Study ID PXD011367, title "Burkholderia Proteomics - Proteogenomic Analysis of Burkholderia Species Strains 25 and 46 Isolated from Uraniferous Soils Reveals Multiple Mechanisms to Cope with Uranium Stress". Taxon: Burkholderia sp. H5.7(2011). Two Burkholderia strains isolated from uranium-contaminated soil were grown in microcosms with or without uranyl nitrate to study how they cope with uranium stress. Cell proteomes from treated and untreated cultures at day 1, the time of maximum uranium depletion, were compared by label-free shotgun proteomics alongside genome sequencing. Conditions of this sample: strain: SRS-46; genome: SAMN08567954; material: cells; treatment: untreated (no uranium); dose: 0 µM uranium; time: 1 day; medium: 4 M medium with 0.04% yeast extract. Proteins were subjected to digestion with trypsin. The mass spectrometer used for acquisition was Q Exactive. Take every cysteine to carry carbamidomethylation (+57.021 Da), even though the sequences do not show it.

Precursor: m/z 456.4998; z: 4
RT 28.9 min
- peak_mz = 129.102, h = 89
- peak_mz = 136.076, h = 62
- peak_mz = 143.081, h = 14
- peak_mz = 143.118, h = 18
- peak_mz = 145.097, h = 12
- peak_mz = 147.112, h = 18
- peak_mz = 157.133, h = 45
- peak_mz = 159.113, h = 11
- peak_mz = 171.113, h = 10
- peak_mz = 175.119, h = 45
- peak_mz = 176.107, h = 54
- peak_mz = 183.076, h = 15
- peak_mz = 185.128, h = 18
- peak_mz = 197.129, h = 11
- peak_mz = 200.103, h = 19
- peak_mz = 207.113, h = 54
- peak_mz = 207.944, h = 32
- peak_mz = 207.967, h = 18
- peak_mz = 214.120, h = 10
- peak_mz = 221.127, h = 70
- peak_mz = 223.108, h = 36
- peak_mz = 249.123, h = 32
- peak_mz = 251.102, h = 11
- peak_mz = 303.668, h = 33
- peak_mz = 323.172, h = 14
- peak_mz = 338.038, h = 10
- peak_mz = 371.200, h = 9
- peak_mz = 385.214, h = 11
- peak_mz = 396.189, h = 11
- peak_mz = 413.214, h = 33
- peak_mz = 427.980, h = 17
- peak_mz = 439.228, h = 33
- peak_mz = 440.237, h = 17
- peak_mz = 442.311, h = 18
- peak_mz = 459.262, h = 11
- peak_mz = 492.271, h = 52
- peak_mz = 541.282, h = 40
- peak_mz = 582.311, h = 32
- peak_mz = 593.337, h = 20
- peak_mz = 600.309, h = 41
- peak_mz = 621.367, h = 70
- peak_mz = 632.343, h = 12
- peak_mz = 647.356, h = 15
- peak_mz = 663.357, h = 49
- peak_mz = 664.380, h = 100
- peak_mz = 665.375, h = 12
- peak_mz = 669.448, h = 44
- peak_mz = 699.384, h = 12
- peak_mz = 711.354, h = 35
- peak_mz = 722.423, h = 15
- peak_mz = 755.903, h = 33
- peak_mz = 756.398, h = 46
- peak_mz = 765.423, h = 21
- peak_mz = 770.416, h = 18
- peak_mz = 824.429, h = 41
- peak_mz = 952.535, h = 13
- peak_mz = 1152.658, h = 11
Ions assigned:
175.119  y1
440.237  y3
582.311  y5
711.354  y6
952.535  y8
1152.658  y10
755.903  y13(2+)
185.128  b2
632.343  y11-NH3(2+)
157.133  a2
756.398  y13(2+)+i
Sequence: IAQTEQSLKLEAAHQR [firm, 99%]
Formula: C77H131N25O26; Monoisotopic mass: 1821.9697 Da; Precursor error: +0.2 ppm; Explained intensity: 19%; Cleavages seen: 8 of 15; Residues the ladder does not order: I1-A2, T4-Q6, S7-L8, K9-L10, H14-Q15